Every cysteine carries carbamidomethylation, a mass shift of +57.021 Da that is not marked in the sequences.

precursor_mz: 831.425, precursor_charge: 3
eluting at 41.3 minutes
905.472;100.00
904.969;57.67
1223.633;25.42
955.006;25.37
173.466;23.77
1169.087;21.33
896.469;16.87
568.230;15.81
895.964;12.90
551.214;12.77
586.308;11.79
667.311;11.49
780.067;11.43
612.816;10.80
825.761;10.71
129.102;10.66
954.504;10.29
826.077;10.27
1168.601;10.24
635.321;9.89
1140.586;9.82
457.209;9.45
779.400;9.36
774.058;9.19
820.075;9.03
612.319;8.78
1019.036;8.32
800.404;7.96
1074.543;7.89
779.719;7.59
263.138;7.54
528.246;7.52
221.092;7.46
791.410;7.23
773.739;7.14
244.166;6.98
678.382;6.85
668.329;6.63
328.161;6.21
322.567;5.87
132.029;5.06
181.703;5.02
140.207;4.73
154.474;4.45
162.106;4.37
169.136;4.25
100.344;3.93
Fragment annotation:
m/z 244.17: y2
m/z 678.38: y6
m/z 1223.63: y11
m/z 612.32: y11^2+
m/z 904.97: y16^2+
m/z 954.50: y17^2+
m/z 779.40: y21^3+
m/z 328.16: b4
m/z 457.21: b5
m/z 635.32: b12^2+
m/z 895.96: y16-H2O^2+
m/z 1074.54: y19-NH3^2+
m/z 667.31: b7-NH3
m/z 129.10: a2
m/z 586.31: PIHHT internal
m/z 612.82: y11^2+ isotope
m/z 896.47: y16-H2O^2+ isotope
m/z 905.47: y16^2+ isotope
Matches:
1) GVGNEQVPIHHTPSFVDLYASPK [90%]
Modifications: none
Elemental formula: C113H170N30O34
Backbone bonds with an ion: 8 of 22
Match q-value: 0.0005
Taxon: Schizosaccharomyces japonicus
Measured neutral mass: 2491.253 Da
Stretches of unproven order: G1-V2, G3-N4, P8-T12, P13-D17, L18-S21, P22-K23

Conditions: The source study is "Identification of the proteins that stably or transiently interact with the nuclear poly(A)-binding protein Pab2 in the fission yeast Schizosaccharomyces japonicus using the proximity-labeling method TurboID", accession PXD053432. Organism of origin: Schizosaccharomyces japonicus. Recorded for this sample: material: vegetative cells; genotype: Pab2-TurboID fusion; treatment: bait: Pab2-TurboID proximity labeling; extract: streptavidin enrichment of biotinylated proteins. enzyme=trypsin. The spectra come from Orbitrap Fusion, and fragmentation was by HCD.